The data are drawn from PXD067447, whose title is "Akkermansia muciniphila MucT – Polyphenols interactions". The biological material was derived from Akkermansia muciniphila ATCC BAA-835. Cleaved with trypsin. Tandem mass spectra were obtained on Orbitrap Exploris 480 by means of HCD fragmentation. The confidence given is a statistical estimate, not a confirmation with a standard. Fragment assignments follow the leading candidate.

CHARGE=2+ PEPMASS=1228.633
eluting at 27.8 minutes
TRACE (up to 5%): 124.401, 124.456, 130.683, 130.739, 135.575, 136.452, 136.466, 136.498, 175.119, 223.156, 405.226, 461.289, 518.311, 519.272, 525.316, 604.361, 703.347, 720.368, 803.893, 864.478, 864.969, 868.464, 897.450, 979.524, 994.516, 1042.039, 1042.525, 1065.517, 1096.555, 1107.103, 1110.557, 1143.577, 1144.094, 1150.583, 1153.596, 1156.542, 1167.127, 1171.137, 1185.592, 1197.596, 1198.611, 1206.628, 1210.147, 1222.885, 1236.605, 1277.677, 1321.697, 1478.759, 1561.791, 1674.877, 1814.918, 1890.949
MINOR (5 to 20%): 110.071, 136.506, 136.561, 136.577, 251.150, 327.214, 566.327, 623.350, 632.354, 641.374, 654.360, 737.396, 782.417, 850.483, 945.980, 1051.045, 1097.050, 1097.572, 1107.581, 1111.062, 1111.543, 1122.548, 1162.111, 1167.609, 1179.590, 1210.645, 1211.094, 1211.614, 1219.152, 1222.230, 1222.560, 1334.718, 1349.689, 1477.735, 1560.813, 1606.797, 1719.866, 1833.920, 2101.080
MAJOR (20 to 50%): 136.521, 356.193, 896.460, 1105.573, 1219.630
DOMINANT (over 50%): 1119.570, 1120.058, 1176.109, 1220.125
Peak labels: imm. H = 110.071, int IH-CO = 223.156, int IH = 251.150, b3 = 327.214, y3 = 356.193, int GPIH = 405.226, int PIHI = 461.289, b5 = 525.316, y5 = 566.327, y6 = 623.350, b6 = 654.360, y7-NH3 = 720.368, y7 = 737.396, b7 = 782.417, b15^2+ = 803.893, y8 = 850.483, a8 = 868.464, b8 = 896.460, b18^2+ = 945.980, y9 = 979.524, b20-H2O^2+ = 1042.039, b20-NH3^2+ = 1042.525, b20^2+ = 1051.045, y20^2+ = 1065.517, y10 = 1107.581, b21-H2O^2+ = 1110.557, b21-NH3^2+ = 1111.062, b21^2+ = 1119.570, b10 = 1122.548, y21^2+ = 1143.577, b22-NH3^2+ = 1167.609, b22^2+ = 1176.109, b11 = 1179.590, p-H2O^2+ = 1219.630, p-NH3^2+ = 1220.125, b12 = 1236.605, y12 = 1277.677, a13 = 1321.697, y13 = 1334.718, b13 = 1349.689, b14 = 1477.735, y15 = 1560.813, b15 = 1606.797, y16 = 1674.877, b16 = 1719.866, b17 = 1833.920, b18 = 1890.949, b20 = 2101.080
First choice: AVRPTEQNPEGGIQEINGPIHIS [confident]
Modified residues: none; Monoisotopic mass: 2455.2455 Da; Intensity explained: 64%; Bonds covered: 18 of 22; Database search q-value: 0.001; Species: Akkermansia muciniphila; Measured neutral mass: 2455.251 Da; Stretches of unproven order: A1-V2, P4-T5, P9-E10, P19-I20